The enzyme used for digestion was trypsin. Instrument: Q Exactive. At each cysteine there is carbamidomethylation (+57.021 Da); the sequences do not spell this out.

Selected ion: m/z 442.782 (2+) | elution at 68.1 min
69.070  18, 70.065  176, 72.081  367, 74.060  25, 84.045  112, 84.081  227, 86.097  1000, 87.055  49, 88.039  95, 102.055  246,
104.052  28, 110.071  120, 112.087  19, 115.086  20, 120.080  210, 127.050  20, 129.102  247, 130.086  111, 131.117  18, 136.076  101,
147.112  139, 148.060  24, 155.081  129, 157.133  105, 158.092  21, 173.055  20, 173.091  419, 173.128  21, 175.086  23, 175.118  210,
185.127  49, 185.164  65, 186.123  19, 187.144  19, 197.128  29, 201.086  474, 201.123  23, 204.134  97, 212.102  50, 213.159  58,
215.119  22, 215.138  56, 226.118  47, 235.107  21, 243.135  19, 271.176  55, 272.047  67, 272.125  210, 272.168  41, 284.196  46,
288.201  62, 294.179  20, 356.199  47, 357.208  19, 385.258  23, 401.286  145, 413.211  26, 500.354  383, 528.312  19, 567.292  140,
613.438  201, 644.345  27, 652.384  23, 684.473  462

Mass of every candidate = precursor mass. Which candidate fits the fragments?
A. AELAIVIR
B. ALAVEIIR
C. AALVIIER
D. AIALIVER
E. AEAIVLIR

(E)
b and y ions matched in the spectrum: 5 for A, 4 for B, 1 for C, 2 for D and 8 for E.

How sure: near certain, 99%
Peaks accounted for: 72.081 = imm(V), 84.045 = imm(E-H2O), 86.097 = imm(L/I), 102.055 = imm(E), 112.087 = imm(R-NH3), 157.133 = AI-CO internal, 158.092 = y1-NH3, 173.091 = a2, 175.118 = y1, 185.127 = AI internal, 185.164 = IV-CO internal, 201.086 = b2, 213.159 = IV internal, 271.176 = y2-NH3, 272.125 = b3, 284.196 = AIV internal, 288.201 = y2, 401.286 = y3, 500.354 = y4, 613.438 = y5, 684.473 = y6